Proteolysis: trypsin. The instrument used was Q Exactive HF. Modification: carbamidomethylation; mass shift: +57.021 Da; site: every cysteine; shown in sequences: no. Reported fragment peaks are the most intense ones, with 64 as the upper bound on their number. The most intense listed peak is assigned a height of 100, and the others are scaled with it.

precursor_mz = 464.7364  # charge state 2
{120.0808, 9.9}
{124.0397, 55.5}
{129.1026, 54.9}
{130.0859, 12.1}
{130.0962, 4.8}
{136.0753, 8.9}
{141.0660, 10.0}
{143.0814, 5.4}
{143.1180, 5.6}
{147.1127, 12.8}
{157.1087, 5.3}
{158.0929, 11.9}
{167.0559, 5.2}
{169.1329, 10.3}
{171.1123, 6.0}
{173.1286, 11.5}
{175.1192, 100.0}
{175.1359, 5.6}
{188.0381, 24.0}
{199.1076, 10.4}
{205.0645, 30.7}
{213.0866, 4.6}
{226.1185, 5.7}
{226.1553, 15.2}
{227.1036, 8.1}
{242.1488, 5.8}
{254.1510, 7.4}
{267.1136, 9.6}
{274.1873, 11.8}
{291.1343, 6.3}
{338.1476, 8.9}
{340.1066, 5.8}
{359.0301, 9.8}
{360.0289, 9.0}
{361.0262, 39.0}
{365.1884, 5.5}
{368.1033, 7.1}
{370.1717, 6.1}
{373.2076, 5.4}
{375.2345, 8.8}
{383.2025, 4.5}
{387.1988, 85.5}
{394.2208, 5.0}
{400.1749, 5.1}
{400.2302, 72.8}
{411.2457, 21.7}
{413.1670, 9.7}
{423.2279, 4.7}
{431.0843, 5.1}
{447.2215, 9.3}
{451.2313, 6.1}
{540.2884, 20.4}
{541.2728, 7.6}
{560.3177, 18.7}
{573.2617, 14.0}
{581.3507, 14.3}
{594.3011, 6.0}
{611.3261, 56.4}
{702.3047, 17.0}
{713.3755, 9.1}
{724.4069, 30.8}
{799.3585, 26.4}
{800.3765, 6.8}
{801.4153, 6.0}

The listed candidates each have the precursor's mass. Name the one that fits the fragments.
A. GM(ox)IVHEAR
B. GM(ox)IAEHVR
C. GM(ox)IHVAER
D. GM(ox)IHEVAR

Answer: B

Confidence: very strong, 99%
Explained peaks: 175.12 [y1], 274.19 [y2], 411.25 [y3], 540.29 [y4], 611.33 [y5], 724.41 [y6], 205.06 [b2], 157.11 [y1-H2O], 158.09 [y1-NH3], 394.22 [y3-NH3], 594.30 [y5-NH3], 141.07 [b2-CH4SO], 254.15 [b3-CH4SO], 338.15 [int AEH], 451.23 [int IAEH]